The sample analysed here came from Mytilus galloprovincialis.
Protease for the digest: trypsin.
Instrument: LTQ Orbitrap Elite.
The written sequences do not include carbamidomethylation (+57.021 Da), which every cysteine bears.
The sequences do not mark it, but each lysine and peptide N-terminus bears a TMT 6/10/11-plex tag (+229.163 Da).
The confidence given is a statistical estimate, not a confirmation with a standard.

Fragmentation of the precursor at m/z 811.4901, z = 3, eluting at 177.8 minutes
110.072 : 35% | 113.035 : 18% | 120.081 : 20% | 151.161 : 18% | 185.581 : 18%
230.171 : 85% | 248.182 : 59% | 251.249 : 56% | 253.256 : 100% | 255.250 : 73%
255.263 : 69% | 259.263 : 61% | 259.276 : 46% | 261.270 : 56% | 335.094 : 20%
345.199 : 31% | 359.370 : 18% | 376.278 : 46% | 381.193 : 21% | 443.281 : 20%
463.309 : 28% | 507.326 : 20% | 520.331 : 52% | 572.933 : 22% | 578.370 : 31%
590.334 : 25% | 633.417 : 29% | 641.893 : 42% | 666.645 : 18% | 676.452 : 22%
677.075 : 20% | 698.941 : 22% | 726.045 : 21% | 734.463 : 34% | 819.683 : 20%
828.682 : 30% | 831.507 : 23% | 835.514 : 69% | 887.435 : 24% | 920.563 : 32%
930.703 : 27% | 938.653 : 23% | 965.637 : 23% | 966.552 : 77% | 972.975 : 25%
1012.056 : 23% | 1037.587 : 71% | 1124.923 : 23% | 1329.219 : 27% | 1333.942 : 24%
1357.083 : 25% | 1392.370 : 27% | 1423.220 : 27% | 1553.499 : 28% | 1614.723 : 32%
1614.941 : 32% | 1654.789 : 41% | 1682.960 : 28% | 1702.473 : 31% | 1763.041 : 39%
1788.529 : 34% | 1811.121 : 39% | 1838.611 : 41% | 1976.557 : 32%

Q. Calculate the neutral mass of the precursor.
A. Subtract 1.00728 from the m/z and multiply the result by 3: 2431.448 Da.

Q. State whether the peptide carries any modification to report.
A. Yes, it carries deamidation on N1.

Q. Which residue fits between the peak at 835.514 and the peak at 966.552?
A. A gap of 131.038 fits methionine (M), residue mass 131.040.

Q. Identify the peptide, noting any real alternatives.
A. N(+0.98)KEPLIQLAMTTLGSK - 99%

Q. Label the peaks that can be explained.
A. 230.171 [whole tag], 345.199 [b(1)], 376.278 [y(1)], 463.309 [y(2)], 520.331 [y(3)], 633.417 [y(4)], 641.893 [b(7)++], 734.463 [y(5)], 831.507 [b(3)], 835.514 [y(6)], 966.552 [y(7)], 1037.587 [y(8)]

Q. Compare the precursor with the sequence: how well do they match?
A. The error is +6.4 ppm, given a calculated m/z of 811.4849.

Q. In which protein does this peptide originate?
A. T-complex protein 1 subunit epsilon (MGAL_10B076912, A0A8B6BGH3), residues 161 to 176.

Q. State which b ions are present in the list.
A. b1, b3 and b7.

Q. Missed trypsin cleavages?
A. No cut occurred after K2, so the count is 1.